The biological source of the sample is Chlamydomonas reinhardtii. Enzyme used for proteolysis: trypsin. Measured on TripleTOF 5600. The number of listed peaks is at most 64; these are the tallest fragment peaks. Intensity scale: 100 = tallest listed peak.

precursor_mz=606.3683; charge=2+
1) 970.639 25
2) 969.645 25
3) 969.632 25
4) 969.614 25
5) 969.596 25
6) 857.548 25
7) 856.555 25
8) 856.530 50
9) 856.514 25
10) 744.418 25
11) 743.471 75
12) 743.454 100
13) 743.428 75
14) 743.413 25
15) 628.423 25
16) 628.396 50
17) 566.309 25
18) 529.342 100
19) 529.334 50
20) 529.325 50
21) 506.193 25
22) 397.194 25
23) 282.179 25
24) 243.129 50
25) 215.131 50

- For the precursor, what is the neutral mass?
  That works out to 1210.722 Da: (m/z − 1.00728) × 2.

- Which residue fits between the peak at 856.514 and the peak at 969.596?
  The residue matching the gap of 113.082 is leucine or isoleucine (L/I), residue mass 113.084.

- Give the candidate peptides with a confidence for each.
  EIIIDVPLATK [99%]

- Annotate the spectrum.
  282.179 is internal-PLA | 529.334 is y5 | 628.396 is y6 | 743.428 is y7 | 856.514 is y8 | 969.596 is y9

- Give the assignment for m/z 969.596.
  m/z 969.596 is assigned as y9, that is, the last 9 residues (IIDVPLATK), charge 1+.